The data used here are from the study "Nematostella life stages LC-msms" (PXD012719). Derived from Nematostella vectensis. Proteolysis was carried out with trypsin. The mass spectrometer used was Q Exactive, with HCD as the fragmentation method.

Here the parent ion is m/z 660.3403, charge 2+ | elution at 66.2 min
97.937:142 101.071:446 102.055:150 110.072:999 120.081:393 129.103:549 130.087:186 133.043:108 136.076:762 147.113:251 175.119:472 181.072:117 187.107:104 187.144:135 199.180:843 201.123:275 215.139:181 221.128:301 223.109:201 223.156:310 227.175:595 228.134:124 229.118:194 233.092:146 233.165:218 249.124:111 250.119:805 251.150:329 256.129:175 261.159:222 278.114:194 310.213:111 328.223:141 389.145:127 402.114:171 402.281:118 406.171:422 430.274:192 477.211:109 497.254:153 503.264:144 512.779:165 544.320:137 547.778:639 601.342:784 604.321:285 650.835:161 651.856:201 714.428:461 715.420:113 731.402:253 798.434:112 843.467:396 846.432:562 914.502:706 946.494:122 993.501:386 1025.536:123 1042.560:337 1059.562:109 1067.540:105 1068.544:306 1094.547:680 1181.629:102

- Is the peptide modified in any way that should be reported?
  No, nothing to report.

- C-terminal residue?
  R, that is, arginine.

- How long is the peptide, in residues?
  It contains 12 residues.

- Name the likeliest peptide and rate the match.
  NYQAELGGQLAR
Estimated probability: 0.99

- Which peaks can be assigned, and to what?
  250.119 (a2), 601.342 (y6), 136.076 (Y immonium), 914.502 (y9), 175.119 (y1), 714.428 (y7), 101.071 (Q immonium), 406.171 (b3), 843.467 (y8), 1042.560 (y10), 278.114 (b2), 512.779 (y10-H2O++), 102.055 (E immonium), 544.320 (y5), 389.145 (b3-NH3), 228.134 (int LGG), 1025.536 (y10-NH3), 477.211 (b4)

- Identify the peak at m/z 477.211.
  The peak at m/z 477.211 belongs to b4, i.e. the first 4 residues (NYQA), charge 1+.